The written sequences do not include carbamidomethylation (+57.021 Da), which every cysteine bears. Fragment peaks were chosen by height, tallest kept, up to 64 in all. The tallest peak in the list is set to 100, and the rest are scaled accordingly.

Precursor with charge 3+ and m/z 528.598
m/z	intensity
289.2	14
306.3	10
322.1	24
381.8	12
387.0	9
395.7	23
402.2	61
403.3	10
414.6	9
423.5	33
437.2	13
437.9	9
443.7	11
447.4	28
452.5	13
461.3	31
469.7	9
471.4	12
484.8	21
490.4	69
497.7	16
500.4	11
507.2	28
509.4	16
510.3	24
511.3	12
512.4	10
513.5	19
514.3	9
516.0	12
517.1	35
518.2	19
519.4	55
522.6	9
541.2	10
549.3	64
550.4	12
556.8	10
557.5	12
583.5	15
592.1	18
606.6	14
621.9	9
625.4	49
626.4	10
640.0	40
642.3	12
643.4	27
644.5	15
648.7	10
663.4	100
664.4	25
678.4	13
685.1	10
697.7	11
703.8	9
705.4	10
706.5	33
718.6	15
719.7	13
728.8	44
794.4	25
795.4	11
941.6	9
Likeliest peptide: DRKQDFMNFLNR
Confidence: near certain
Mods: none
Molecular formula: C68H106N22O20S
Calculated monoisotopic mass: 1582.7674 Da
Cleavages seen: 8 of 11
From protein: Uncharacterized protein (NWMN_2087, A0A0H3K9T6)
Taxon: Staphylococcus aureus
Neutral mass: 1582.772 Da
Fragment annotation:
289.2 y2
322.1 b5^2+
395.7 b6^2+
402.2 y3
403.3 y3 13C
461.3 b7^2+
471.4 y7^2+
490.4 y11^3+
510.3 b4-H2O
549.3 y4
550.4 y4 13C
643.4 b5
663.4 y5
664.4 y5 13C
705.4 b11^2+
794.4 y6
795.4 y6 13C
941.6 y7

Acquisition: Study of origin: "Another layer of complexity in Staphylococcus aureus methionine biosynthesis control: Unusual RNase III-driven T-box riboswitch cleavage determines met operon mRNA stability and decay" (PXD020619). The sample was prepared from Staphylococcus aureus subsp. aureus str. Newman. Experimental condition: strain: Newman; material: cells; medium: chemically defined medium without methionine; treatment: methionine addition after methionine deprivation; dose: 10 mM methionine; time: 240 min after methionine addition; method: Orbitrap Elite, label-free. For digestion, trypsin was used. Which fragmentation method? CID. Low-resolution MS/MS; allow 0.5 m/z on fragment masses.